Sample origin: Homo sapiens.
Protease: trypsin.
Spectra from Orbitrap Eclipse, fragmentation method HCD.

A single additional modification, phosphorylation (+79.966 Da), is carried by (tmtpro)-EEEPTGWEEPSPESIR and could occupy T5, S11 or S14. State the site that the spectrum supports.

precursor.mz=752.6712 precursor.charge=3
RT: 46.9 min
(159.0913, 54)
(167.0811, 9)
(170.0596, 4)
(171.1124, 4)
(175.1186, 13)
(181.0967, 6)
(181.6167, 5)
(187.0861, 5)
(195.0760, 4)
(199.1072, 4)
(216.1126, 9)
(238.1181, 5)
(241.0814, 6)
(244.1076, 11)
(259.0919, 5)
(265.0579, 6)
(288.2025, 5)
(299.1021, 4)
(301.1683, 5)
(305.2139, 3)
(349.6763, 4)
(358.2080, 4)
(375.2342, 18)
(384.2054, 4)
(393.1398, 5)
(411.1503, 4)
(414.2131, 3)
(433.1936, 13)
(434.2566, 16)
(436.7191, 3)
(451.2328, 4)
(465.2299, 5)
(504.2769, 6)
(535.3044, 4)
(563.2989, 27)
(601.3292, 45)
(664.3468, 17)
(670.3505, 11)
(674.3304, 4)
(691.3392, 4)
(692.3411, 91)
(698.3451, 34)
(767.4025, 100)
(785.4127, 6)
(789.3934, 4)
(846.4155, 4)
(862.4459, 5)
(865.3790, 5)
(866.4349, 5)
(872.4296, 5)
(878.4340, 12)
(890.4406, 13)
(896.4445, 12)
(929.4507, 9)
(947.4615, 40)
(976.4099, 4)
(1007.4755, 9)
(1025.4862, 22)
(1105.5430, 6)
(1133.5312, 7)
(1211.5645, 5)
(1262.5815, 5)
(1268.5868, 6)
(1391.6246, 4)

Answer: S11 ((tmtpro)-EEEPTGWEEPS(ph)PESIR). When tested against y3 at 375.2342, y4 at 504.2769 and y5 at 601.3292, the placement at S11 holds and the placement at S14 does not. Checked against y7++ at 433.1936, b5 at 890.4406 and b6 at 947.4615: S11 fits, no fit for T5.

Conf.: 0.99
Fragment assignments:
* 159.0913 = immonium W
* 171.1124 = internal PT-CO
* 175.1186 = y1
* 181.0967 = internal PT-H2O
* 199.1072 = internal PT
* 216.1126 = internal GW-CO
* 241.0814 = internal EE-H2O
* 244.1076 = internal GW
* 259.0919 = internal EE
* 265.0579 = internal PS(ph)
* 288.2025 = y2
* 301.1683 = y5++
* 305.2139 = intact tag
* 358.2080 = y3-NH3
* 375.2342 = y3
* 384.2054 = y7-H3PO4++
* 433.1936 = y7++
* 434.2566 = b1
* 504.2769 = y4
* 535.3044 = a2
* 563.2989 = b2
* 601.3292 = y5
* 664.3468 = a3
* 670.3505 = y6-H3PO4
* 674.3304 = b3-H2O
* 692.3411 = b3
* 767.4025 = y7-H3PO4
* 789.3934 = b4
* 862.4459 = a5
* 865.3790 = y7
* 872.4296 = b5-H2O
* 890.4406 = b5
* 896.4445 = y8-H3PO4
* 929.4507 = b6-H2O
* 947.4615 = b6
* 976.4099 = y8-H2O
* 1025.4862 = y9-H3PO4
* 1105.5430 = a7
* 1133.5312 = b7
* 1211.5645 = y10-H3PO4
* 1262.5815 = b8
* 1268.5868 = y11-H3PO4
* 1391.6246 = b9